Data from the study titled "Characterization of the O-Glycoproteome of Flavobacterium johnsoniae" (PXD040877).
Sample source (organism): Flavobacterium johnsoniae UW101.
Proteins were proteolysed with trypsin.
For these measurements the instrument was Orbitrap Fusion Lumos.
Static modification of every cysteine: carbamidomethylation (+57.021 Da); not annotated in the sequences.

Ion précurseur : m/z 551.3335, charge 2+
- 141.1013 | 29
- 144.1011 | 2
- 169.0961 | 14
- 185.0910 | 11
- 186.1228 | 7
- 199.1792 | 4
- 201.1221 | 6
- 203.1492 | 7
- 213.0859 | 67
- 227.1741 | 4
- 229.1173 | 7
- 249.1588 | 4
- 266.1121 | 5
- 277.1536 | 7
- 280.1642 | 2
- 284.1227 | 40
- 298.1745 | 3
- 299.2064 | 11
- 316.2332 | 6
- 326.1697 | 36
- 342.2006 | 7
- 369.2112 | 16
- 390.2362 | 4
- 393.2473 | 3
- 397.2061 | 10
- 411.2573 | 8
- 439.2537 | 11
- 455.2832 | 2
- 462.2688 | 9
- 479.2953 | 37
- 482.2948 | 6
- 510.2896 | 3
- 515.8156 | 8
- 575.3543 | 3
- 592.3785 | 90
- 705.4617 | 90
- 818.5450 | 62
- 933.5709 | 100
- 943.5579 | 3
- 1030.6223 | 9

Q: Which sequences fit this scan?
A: APDLLIYLR(me2)
Assignment confidence: 0.90
Could also be: -

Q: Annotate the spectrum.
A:
141.1013 → a2
169.0961 → b2
185.0910 → int. PD-CO
186.1228 → y1-NH3
199.1792 → int. LL-CO
201.1221 → int. DL-CO
203.1492 → y1
213.0859 → int. PD
227.1741 → int. LL
229.1173 → int. DL
249.1588 → int. IY-CO
266.1121 → b3-H2O
277.1536 → int. IY
284.1227 → b3
299.2064 → y2-NH3
316.2332 → y2
326.1697 → int. PDL
342.2006 → int. DLL
369.2112 → a4
390.2362 → int. LIY
397.2061 → b4
439.2537 → int. PDLL
455.2832 → int. DLLI
462.2688 → y3-NH3
479.2953 → y3
482.2948 → a5
510.2896 → b5
515.8156 → y8²⁺
575.3543 → y4-NH3
592.3785 → y4
705.4617 → y5
818.5450 → y6
933.5709 → y7
1030.6223 → y8